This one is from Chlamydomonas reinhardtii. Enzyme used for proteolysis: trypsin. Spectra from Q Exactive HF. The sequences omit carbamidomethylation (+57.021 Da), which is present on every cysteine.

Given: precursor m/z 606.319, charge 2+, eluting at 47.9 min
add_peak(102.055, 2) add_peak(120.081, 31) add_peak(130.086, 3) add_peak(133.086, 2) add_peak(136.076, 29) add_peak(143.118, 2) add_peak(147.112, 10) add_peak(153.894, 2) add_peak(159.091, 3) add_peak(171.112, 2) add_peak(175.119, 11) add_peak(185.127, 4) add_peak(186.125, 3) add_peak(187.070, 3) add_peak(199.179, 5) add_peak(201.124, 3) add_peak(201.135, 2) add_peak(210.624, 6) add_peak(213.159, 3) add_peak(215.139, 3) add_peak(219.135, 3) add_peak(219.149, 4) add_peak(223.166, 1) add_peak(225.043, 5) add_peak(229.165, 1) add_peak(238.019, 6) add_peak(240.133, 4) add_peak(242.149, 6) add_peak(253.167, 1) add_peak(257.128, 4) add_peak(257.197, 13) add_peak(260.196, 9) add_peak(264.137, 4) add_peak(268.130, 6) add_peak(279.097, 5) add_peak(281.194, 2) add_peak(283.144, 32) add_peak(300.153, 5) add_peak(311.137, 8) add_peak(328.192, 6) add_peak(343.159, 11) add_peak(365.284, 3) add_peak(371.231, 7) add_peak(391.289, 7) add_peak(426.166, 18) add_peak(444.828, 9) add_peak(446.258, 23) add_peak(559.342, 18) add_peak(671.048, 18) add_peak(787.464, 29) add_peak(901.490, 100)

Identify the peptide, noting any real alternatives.
#1 FYDVQLGELK	almost certain

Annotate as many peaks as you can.
y1 at 147.112; y2 at 260.196; y4 at 446.258; y5 at 559.342; y8 at 901.490; b2 at 311.137; b3 at 426.166; y1-17 at 130.086; y3-18 at 371.231; a2 at 283.144; int(LG-28) at 143.118; int(LG) at 171.112; int(GE) at 187.070; int(QL) at 242.149; int(YD) at 279.097; int(LGE) at 300.153; int(DVQ) at 343.159; imm E at 102.055; imm F at 120.081; imm Y at 136.076

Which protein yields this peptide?
Small-subunit processome Utp12 domain-containing protein (CHLRE_12g538500v5, A0A2K3D5C1), residues 101 to 110.

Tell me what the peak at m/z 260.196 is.
The ion at m/z 260.196 is y2, corresponding to the last 2 residues (LK), charge 1+.

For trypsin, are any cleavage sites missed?
No.

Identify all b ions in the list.
b2 and b3.